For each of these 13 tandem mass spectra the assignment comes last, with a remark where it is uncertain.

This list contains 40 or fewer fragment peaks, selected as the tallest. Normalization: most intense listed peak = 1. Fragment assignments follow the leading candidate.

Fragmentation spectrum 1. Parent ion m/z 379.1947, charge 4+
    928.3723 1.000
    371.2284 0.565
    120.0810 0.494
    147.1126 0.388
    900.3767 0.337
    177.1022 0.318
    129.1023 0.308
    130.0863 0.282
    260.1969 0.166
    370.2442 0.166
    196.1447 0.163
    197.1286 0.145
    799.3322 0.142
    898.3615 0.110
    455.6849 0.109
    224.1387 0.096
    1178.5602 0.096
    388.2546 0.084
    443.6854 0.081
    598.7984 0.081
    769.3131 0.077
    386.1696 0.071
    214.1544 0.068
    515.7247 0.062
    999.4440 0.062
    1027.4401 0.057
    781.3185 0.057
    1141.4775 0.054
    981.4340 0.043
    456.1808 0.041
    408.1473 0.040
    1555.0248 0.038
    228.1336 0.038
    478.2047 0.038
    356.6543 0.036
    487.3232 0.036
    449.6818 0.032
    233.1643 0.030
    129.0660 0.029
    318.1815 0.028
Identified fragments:
147.1126,y1 +K
260.1969,y2 +L
388.2546,y3 +Q
487.3232,y4 +V
598.7984,y10²⁺
318.1815,b3 +LGF
799.3322,b7
928.3723,b8 +E
1027.4401,b9 +V
129.1023,y1-H2O
130.0863,y1-NH3
370.2442,y3-H2O
371.2284,y3-NH3
781.3185,b7-H2O
900.3767,a8
999.4440,a9
228.1336,int(LN)
120.0810,imm. F
Call: LGFLNESEVVQLK plus a calcium ion in place of two protons (+37.947 Da), site not determined
Confidence in the match: 90%

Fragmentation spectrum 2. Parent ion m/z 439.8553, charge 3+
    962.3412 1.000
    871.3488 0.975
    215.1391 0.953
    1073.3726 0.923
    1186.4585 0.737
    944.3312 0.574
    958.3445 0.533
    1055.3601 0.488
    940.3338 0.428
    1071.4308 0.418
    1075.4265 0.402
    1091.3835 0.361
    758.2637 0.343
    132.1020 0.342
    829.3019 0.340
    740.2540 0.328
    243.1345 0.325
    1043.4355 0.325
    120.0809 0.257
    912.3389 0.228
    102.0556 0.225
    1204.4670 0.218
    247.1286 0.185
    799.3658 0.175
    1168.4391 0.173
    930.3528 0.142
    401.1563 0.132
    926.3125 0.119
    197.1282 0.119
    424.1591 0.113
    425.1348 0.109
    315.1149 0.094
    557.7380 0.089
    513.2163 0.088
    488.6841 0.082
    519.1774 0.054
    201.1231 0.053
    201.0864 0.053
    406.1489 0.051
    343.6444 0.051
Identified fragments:
132.1020,y1 +L
247.1286,y2 +D
962.3412,y9
1075.4265,y10 +L
1204.4670,y11 +E
243.1345,b2 +LE
871.3488,b8
1071.4308,b10 +AE
1186.4585,b11 +D
944.3312,y9-H2O
1168.4391,b11-H2O
215.1391,a2
1043.4355,a10
201.0864,int(AE)
102.0556,imm. E
120.0809,imm. F
Call: LELFGTGDAEDL with a calcium ion in place of two protons (+37.947 Da); the site is not settled
Confidence in the match: 90%

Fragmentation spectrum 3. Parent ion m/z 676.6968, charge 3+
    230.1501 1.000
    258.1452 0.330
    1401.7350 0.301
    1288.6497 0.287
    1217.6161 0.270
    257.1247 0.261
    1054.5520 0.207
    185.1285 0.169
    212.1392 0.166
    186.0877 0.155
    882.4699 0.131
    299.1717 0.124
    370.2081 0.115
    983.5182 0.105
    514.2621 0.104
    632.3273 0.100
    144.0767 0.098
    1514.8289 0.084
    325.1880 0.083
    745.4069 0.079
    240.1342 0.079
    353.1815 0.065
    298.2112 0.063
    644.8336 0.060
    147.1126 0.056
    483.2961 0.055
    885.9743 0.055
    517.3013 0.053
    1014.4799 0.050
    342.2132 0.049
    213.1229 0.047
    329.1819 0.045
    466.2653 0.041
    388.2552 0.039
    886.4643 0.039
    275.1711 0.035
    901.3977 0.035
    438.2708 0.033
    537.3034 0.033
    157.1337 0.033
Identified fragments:
147.1126,y1 +K
275.1711,y2 +Q
388.2552,y3 +L
517.3013,y4 +E
632.3273,y5 +D
745.4069,y6 +I
882.4699,y7 +H
983.5182,y8 +T
1054.5520,y9 +A
1217.6161,y10 +Y
1288.6497,y11 +A
644.8336,y11²⁺
1401.7350,y12 +L
1514.8289,y13 +L
885.9743,y16²⁺ +ANA
258.1452,b2 +[+57.0215]-SL
329.1819,b3 +A
514.2621,b5 +NA
240.1342,b2-H2O
230.1501,a2
157.1337,int(LA-CO)
185.1285,int(LA)
186.0877,int(AN)
257.1247,int(ANA)
298.2112,int(ALL)
299.1717,int(LAN)
370.2081,int(LANA)
Call: [+57.0215]-SLANALLAYATHIDELQK
Confidence in the match: 70%
Alternatives: something else (30%)

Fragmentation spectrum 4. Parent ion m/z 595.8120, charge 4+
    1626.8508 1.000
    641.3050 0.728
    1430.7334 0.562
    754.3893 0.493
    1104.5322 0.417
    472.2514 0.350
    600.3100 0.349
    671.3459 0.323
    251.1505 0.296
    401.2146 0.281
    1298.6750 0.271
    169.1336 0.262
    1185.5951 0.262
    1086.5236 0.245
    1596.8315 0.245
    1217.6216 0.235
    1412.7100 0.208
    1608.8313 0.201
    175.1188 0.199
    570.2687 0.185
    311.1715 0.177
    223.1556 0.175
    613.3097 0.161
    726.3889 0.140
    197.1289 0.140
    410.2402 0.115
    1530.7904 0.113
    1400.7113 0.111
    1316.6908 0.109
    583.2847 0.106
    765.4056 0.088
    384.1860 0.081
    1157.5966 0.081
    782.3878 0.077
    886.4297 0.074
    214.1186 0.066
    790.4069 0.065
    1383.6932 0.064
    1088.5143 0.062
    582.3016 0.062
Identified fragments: -
Call: unknown

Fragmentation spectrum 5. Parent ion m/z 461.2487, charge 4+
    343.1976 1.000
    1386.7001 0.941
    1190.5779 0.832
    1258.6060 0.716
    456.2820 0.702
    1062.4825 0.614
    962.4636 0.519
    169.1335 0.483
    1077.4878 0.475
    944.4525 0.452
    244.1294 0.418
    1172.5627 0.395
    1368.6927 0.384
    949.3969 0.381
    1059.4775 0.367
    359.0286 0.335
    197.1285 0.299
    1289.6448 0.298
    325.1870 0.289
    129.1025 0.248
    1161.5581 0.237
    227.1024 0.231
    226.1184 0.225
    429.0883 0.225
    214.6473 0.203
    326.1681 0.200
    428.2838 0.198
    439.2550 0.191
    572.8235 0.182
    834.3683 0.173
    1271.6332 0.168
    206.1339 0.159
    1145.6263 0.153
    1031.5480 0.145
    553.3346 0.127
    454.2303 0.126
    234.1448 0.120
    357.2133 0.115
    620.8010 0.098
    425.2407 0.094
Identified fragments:
234.1448,y2 +SK
454.2303,y4 +GY
1077.4878,y9
1190.5779,y10 +I
1289.6448,y11 +V
1386.7001,y12 +P
244.1294,b2 +KD
343.1976,b3 +V
456.2820,b4 +I
553.3346,b5 +P
1031.5480,b9
572.8235,b10²⁺ +L
129.1025,y1-H2O
1059.4775,y9-H2O
1172.5627,y10-H2O
1271.6332,y11-H2O
1368.6927,y12-H2O
226.1184,b2-H2O
227.1024,b2-NH3
325.1870,b3-H2O
326.1681,b3-NH3
439.2550,b4-NH3
428.2838,a4
169.1335,int(PV-CO)
197.1285,int(PV)
425.2407,int(DVIP)
Call: KDVIPVIDLLPFGYSK with a calcium ion in place of two protons (+37.947 Da) (unlocalised)
Confidence in the match: 90%

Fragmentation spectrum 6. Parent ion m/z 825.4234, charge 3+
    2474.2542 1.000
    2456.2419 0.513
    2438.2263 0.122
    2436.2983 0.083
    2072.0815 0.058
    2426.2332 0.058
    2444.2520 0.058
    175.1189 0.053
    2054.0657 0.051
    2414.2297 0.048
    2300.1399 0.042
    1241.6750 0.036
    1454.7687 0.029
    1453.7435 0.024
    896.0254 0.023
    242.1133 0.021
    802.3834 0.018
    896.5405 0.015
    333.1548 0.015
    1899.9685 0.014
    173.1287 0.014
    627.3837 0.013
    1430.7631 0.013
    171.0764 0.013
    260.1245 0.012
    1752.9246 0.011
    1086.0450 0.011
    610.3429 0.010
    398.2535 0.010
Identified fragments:
175.1189,y1 +R
627.3837,y5
896.0254,y15²⁺
2072.0815,y17 +QD[+37.9469]
1086.0450,b19²⁺
2300.1399,b20 +E
2054.0657,y17-H2O
173.1287,a2
2474.2542,p
Call: SLSDQDRELPQISNLLPLLER + a calcium ion in place of two protons (+37.947 Da) (site open)
Confidence in the match: 40%
Alternatives: something else (60%)

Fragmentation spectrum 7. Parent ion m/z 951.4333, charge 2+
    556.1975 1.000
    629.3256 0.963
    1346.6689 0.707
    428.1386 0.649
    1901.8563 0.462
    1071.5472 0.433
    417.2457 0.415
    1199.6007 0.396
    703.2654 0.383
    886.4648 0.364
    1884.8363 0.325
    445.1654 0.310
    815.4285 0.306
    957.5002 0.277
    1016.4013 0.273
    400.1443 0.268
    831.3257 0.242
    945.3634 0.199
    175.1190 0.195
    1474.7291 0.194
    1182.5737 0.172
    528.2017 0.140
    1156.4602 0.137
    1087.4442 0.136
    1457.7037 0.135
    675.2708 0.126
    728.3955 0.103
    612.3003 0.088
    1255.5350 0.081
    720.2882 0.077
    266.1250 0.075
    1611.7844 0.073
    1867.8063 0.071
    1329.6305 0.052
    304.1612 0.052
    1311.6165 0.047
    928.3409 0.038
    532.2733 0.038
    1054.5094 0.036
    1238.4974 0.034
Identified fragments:
175.1190,y1 +R
304.1612,y2 +E
417.2457,y3 +L
532.2733,y4 +D
629.3256,y5 +P
728.3955,y6 +V
815.4285,y7 +S
886.4648,y8 +A
957.5002,y9 +A
1071.5472,y10 +N
1199.6007,y11 +Q
1346.6689,y12 +F
1474.7291,y13 +Q
1611.7844,y14 +H
428.1386,b3 +C[+39.9949]FH
556.1975,b4 +Q
703.2654,b5 +F
831.3257,b6 +Q
945.3634,b7 +N
1016.4013,b8 +A
1087.4442,b9 +A
612.3003,y5-NH3
1054.5094,y10-NH3
1182.5737,y11-NH3
1457.7037,y13-NH3
928.3409,b7-NH3
1156.4602,b10-H2O
1255.5350,b11-H2O
400.1443,a3
528.2017,a4
675.2708,a5
1901.8563,p
266.1250,int(HQ)
Call: C[+39.9949]FHQFQNAASVPDLER
Confidence in the match: 75%
Alternatives: something else (25%)

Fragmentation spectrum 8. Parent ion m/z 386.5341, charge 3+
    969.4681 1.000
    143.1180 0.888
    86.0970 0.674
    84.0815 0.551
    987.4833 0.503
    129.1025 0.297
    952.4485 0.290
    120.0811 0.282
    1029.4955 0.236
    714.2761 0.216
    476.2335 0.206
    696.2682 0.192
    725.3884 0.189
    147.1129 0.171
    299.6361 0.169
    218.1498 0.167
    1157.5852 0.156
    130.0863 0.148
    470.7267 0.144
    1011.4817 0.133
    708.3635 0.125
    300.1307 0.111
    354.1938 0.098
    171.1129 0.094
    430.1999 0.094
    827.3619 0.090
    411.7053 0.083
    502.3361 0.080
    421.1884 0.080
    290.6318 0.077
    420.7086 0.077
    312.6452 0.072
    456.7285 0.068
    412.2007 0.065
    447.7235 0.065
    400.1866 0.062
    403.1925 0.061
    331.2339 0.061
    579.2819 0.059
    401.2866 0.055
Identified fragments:
147.1129,y1 +K
218.1498,y2 +A
331.2339,y3 +I
725.3884,y6 +KD[+37.9469]L
420.7086,y7²⁺ +D
987.4833,y8 +F
171.1129,b2 +GL
714.2761,b6
827.3619,b7 +L
470.7267,b8²⁺ +I
1011.4817,b9 +A
129.1025,y1-H2O
130.0863,y1-NH3
579.2819,y5-H2O
708.3635,y6-NH3
354.1938,y6-H2O²⁺
411.7053,y7-H2O²⁺
412.2007,y7-NH3²⁺
969.4681,y8-H2O
696.2682,b6-H2O
143.1180,a2
1157.5852,p
84.0815,imm. K-NH3
86.0970,imm. L/I
120.0811,imm. F
Call: GLFDKDLIAK + a calcium ion in place of two protons (+37.947 Da) (site open)
Confidence in the match: 90%

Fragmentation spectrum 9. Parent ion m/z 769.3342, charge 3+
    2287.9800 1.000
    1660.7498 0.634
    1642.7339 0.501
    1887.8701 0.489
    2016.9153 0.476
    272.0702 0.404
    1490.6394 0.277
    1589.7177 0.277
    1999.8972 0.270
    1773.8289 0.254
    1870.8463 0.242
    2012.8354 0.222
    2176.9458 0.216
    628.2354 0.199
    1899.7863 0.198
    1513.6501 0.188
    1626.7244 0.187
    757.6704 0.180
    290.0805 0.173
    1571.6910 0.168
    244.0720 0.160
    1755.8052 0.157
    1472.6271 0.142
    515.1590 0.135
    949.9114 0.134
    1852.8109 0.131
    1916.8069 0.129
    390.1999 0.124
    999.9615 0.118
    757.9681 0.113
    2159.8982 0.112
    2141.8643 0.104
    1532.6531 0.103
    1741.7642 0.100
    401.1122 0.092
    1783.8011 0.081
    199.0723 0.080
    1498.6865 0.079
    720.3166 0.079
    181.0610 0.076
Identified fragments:
390.1999,y3 +NEK
1490.6394,y13
1589.7177,y14 +V
1660.7498,y15 +A
1773.8289,y16 +L
1887.8701,y17 +N
2016.9153,y18 +E
2176.9458,y19 +C[+57.0215]
290.0805,b2 +EC[+57.0215]
1916.8069,b17
2159.8982,b19 +NE
1472.6271,y13-H2O
1571.6910,y14-H2O
1642.7339,y15-H2O
1755.8052,y16-H2O
1870.8463,y17-NH3
1999.8972,y18-NH3
999.9615,y18-H2O²⁺
272.0702,b2-H2O
401.1122,b3-H2O
515.1590,b4-H2O
628.2354,b5-H2O
1899.7863,b17-NH3
2012.8354,b18-H2O
2141.8643,b19-H2O
Call: EC[+57.0215]ENLAVGLSSLQFNTDNEK, carrying a calcium ion in place of two protons (+37.947 Da) at an undetermined site
Confidence in the match: 40%
Alternatives: something else (60%)

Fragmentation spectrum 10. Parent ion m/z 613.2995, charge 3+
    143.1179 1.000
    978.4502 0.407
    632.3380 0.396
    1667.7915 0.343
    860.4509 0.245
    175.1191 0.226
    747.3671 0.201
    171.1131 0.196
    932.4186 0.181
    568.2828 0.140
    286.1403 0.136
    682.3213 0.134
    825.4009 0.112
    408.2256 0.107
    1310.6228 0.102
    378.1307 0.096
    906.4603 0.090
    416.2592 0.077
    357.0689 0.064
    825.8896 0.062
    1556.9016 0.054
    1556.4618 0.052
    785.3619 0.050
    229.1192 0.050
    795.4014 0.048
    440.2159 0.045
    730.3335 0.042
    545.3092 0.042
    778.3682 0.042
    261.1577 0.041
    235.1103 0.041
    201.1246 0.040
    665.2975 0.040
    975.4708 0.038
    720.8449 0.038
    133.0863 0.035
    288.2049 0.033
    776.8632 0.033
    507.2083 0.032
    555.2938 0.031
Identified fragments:
175.1191,y1 +R
288.2049,y2 +L
416.2592,y3 +Q
545.3092,y4 +E
632.3380,y5 +S
747.3671,y6 +D
860.4509,y7 +L
507.2083,y8²⁺ +D[+37.9469]
1310.6228,y11 +ALL
1667.7915,y14 +DLE
171.1131,b2 +GI
286.1403,b3 +D
978.4502,b9
730.3335,y6-NH3
825.4009,y14-H2O²⁺
825.8896,y14-NH3²⁺
143.1179,a2
201.1246,int(ID-CO)
229.1192,int(ID)
Call: GIDLEALLDLDSEQLR, carrying a calcium ion in place of two protons (+37.947 Da) at an undetermined site
Confidence in the match: 90%

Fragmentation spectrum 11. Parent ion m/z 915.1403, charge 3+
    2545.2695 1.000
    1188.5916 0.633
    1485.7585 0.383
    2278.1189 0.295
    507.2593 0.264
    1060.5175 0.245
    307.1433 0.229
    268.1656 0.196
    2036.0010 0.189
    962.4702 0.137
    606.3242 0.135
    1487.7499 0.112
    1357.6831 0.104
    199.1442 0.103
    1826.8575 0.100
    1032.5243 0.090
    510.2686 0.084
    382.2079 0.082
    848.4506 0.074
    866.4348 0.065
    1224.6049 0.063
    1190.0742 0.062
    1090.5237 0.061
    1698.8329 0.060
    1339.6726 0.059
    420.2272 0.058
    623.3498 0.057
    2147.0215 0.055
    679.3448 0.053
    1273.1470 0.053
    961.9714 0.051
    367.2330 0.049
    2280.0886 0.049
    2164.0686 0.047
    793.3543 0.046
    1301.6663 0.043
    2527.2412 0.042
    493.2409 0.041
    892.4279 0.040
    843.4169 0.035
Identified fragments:
307.1433,y2 +C[+57.0215]K
420.2272,y3 +L
507.2593,y4 +S
606.3242,y5 +V
848.4506,y7 +EI
1188.5916,y10 +PQD
1301.6663,y11 +L
1485.7585,y13 +PS
961.9714,y16²⁺ +ENH[+57.0215]
2036.0010,y17 +I
2164.0686,y18 +Q
2278.1189,y19 +N
1224.6049,y21²⁺ +AV
2545.2695,y22 +P
1273.1470,y22²⁺
199.1442,b2 +VV
367.2330,b4 +PA
2147.0215,y18-NH3
2527.2412,y22-H2O
268.1656,int(VPA)
382.2079,int(PAVN)
510.2686,int(PAVNQ)
623.3498,int(PAVNQI)
Call: VVPAVNQIENH[+57.0215]PSLPQDEIVSLC[+57.0215]K
Confidence in the match: 60%
Alternatives: VVPAVNQIE[+57.0215]NHPSLPQDEIVSLC[+57.0215]K (15%); something else (25%)
Too few site-determining ions to place the modification firmly.

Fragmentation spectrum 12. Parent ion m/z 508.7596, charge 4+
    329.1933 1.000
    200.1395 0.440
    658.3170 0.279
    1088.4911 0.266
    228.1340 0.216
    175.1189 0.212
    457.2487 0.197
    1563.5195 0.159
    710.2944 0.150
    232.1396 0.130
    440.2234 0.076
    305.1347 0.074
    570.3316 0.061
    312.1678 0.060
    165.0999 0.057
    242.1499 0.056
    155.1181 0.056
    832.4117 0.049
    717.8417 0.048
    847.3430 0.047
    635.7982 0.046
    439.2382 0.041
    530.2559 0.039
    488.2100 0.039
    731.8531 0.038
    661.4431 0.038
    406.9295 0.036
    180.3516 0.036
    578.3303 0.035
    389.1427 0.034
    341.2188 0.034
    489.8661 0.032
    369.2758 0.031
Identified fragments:
175.1189,y1 +R
232.1396,y2 +G
329.1933,y3 +P
165.0999,y3²⁺
457.2487,y4 +Q
570.3316,y5 +L
228.1340,b2 +[+57.0215]-AV
341.2188,b3 +I
658.3170,b11²⁺
731.8531,b12²⁺ +F
312.1678,y3-NH3
439.2382,y4-H2O
440.2234,y4-NH3
200.1395,a2
242.1499,int(IQ)
710.2944,int(PSHC[+57.0215]LD)
Call: [+57.0215]-AVIQHPSHC[+57.0215]LDFLQPGR
Confidence in the match: 75%
Alternatives: something else (25%)

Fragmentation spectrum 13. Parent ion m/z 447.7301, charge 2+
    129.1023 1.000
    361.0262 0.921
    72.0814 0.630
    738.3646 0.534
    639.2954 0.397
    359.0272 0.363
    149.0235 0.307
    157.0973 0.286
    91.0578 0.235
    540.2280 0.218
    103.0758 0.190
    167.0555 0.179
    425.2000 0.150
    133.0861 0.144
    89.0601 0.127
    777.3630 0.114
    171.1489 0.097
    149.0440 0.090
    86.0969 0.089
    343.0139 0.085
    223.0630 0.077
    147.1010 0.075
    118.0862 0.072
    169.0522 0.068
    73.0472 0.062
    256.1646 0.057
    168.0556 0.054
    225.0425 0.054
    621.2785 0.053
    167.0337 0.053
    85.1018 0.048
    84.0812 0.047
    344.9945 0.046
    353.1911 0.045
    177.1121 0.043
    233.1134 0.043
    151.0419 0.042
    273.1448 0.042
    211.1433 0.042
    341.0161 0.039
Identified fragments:
118.0862,y1 +V
425.2000,y4 +GLD[+21.9819]
540.2280,y5 +D
639.2954,y6 +V
738.3646,y7 +V
157.0973,b2 +GV
256.1646,b3 +V
129.1023,a2
72.0814,imm. V
86.0969,imm. L/I
Call: GVVVDGLDV and a sodium ion in place of a proton (+21.982 Da), position not fixed by the fragments
Confidence in the match: 90%

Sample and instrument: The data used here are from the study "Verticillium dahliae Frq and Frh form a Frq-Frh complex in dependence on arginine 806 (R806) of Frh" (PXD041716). The biological source of the sample is Verticillium dahliae JR2. Cleavage enzyme: trypsin. Note that the instrument was Q Exactive HF. Processing: isotope clusters collapsed and converted to charge 1; other peaks left as measured.